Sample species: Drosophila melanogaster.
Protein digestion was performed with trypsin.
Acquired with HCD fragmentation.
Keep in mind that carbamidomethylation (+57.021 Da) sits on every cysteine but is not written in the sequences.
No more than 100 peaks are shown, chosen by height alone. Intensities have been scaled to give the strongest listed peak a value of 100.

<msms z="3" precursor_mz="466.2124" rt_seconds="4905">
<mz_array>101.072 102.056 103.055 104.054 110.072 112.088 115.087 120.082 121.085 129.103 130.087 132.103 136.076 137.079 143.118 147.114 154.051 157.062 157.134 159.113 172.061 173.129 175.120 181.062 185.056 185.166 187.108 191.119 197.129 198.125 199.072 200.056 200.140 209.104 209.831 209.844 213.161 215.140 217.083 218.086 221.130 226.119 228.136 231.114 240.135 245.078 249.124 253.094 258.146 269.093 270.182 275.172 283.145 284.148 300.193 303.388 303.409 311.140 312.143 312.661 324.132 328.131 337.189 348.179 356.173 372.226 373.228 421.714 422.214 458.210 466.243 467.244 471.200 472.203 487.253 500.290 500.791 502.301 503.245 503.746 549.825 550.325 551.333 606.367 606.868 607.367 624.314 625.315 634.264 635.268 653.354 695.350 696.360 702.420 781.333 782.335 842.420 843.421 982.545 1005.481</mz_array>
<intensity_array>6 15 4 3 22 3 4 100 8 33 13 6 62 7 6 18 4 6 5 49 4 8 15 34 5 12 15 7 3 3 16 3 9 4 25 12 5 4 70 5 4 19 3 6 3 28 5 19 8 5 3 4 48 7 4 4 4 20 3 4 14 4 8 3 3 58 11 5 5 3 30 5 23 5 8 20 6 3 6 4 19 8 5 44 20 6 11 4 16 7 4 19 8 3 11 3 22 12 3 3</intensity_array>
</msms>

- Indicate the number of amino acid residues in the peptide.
  11 residues in total.

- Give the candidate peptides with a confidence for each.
  1) DEFYFAHDPQK, almost certain, 99%

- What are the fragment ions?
  Q immonium at 101.072 | E immonium at 102.056 | H immonium at 110.072 | F immonium at 120.082 | F immonium 13C at 121.085 | y1-H2O at 129.103 | y1-NH3 at 130.087 | Y immonium at 136.076 | Y immonium 13C at 137.079 | y1 at 147.114 | a2 at 217.083 | a2 13C at 218.086 | b2 at 245.078 | y2-NH3 at 258.146 | y2 at 275.172 | y5^2 at 312.661 | int AHD at 324.132 | y6^2 at 348.179 | int FAH at 356.173 | y3 at 372.226 | y3 13C at 373.228 | y7^2 at 421.714 | y7^2 13C at 422.214 | int FYF at 458.210 | int FAHD at 471.200 | int FAHD 13C at 472.203 | y4 at 487.253 | y8^2 at 503.245 | y8^2 13C at 503.746 | y5 at 624.314 | y5 13C at 625.315 | y6 at 695.350 | y6 13C at 696.360 | y7 at 842.420 | y7 13C at 843.421 | y8 at 1005.481

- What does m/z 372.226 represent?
  m/z 372.226 is y3: the last 3 residues (PQK), charge 1+.

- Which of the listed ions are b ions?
  b2.